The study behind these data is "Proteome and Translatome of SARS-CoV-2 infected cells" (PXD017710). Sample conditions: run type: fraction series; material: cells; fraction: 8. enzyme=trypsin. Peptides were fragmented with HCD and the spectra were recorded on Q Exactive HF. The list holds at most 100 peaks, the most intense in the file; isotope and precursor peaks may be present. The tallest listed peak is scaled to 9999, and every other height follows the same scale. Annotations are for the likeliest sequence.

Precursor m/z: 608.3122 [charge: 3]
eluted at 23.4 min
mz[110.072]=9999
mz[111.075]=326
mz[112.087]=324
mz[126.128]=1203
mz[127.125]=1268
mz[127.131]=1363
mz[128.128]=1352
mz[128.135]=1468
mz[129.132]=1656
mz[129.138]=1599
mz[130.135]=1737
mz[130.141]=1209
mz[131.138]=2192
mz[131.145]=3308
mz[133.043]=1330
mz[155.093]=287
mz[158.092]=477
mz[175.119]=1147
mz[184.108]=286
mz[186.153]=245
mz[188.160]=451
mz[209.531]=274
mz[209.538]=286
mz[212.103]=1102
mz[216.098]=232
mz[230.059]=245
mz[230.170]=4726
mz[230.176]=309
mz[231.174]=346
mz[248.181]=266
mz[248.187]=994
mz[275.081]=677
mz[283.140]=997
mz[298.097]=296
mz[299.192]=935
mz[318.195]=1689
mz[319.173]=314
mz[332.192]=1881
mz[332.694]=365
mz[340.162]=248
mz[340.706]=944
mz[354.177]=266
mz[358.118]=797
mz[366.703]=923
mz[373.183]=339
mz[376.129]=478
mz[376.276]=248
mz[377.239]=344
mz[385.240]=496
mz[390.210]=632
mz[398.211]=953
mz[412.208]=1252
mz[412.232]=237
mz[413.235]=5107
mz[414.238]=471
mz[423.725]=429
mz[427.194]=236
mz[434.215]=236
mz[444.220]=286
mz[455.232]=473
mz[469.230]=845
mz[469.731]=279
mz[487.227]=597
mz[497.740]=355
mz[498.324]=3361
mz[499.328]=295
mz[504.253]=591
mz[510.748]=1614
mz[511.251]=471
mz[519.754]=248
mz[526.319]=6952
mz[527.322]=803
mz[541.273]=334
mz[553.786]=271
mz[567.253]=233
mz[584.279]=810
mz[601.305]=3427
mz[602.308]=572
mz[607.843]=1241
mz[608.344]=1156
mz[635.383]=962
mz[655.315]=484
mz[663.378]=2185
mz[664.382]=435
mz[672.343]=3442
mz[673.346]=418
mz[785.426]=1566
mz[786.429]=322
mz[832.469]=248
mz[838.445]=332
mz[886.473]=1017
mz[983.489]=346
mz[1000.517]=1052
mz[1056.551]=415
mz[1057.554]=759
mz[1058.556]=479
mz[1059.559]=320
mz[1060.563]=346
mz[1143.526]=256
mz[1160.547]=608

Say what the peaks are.
110.072 (Imm-H), 111.075 (Imm-H iso1), 112.087 (Imm-R-NH3), 126.128 (reporter ion), 127.125 (reporter ion), 127.131 (reporter ion), 128.128 (reporter ion), 128.135 (reporter ion), 129.132 (reporter ion), 129.138 (reporter ion), 130.135 (reporter ion), 130.141 (reporter ion), 131.138 (reporter ion), 131.145 (reporter ion), 133.043 (Imm-C(cam)), 158.092 (y1-NH3), 175.119 (y1), 184.108 (int. PN-CO), 212.103 (int. PN), 216.098 (int. NT), 230.170 (cleaved tag), 231.174 (cleaved tag iso1), 275.081 (int. C[+57.0215]N), 283.140 (int. APN), 298.097 (int. HC[+57.0215]), 299.192 (b1), 319.173 (y3), 332.192 (b4²⁺), 332.694 (b4²⁺ iso1), 340.162 (int. PNAG), 354.177 (int. APNA), 358.118 (int. C[+57.0215]NT-H2O), 373.183 (y4-NH3), 376.129 (int. C[+57.0215]NT), 385.240 (a2), 390.210 (y4), 412.208 (b5²⁺), 413.235 (b2), 414.238 (b2 iso1), 427.194 (int. PNAGS), 469.230 (b6²⁺), 469.731 (b6²⁺ iso1), 487.227 (y5-NH3), 498.324 (a3), 499.328 (a3 iso1), 504.253 (y5), 510.748 (b7-H2O²⁺), 511.251 (b7-H2O²⁺ iso1), 519.754 (b7²⁺), 526.319 (b3), 527.322 (b3 iso1), 584.279 (y6-NH3), 601.305 (y6), 602.308 (y6 iso1), 635.383 (a4), 655.315 (y7-NH3), 663.378 (b4), 664.382 (b4 iso1), 672.343 (y7), 673.346 (y7 iso1), 785.426 (y8), 786.429 (y8 iso1), 886.473 (y9), 983.489 (y10-NH3), 1000.517 (y10), 1143.526 (y11-NH3), 1160.547 (y11)

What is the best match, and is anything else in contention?
  [+229.1629]-S[-18.0106]NIHC[+57.0215]NTIAPNAGSR [highly likely]

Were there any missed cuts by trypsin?
No, none.